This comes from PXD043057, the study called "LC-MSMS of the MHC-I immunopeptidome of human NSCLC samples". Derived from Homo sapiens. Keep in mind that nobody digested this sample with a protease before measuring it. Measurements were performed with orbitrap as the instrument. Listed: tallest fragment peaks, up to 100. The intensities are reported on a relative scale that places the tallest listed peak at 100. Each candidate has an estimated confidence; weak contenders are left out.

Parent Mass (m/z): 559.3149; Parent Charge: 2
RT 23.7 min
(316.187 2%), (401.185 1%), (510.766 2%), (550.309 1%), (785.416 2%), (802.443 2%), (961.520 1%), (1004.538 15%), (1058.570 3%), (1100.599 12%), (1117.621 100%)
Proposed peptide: RPRPHSAPSL
Posterior probability: 60%
Alternative assignments: something else (40%)
Neutral mass: 1116.615 Da
Annotation: 316.187 y3, 550.309 parent-H2O++, 785.416 b7-NH3, 802.443 b7, 961.520 y9, 1117.621 parent